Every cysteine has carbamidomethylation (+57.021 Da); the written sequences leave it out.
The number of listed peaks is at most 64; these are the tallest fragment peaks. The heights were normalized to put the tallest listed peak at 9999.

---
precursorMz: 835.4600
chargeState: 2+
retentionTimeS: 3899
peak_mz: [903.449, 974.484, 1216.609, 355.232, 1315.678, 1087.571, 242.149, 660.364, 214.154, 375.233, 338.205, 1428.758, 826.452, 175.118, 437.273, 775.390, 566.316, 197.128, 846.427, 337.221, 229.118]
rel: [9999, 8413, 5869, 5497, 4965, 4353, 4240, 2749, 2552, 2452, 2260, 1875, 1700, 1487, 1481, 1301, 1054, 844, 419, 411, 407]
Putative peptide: QLLVELAGADVADTVR
Assignment confidence: firm, 99%
Modified residues: none
Elemental formula: C72H124N20O25
Explained intensity: 99%
Bonds covered: 11 of 15
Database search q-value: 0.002
Order not shown by the fragments: Q1-L2, V11-D13, T14-V15
Identified fragments: y1 175.118 | a2 214.154 | internal VE 229.118 | b2 242.149 | b3-H2O 337.221 | b3-NH3 338.205 | b3 355.232 | y3 375.233 | b4-NH3 437.273 | b5-NH3 566.316 | y6 660.364 | y7 775.390 | precursor-H2O^2+ 826.452 | y8 846.427 | y9 903.449 | y10 974.484 | y11 1087.571 | y12 1216.609 | y13 1315.678 | y14 1428.758

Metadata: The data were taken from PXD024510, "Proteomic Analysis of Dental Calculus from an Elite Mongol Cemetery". Proteolytic enzyme: trypsin. The instrument used was Q Exactive.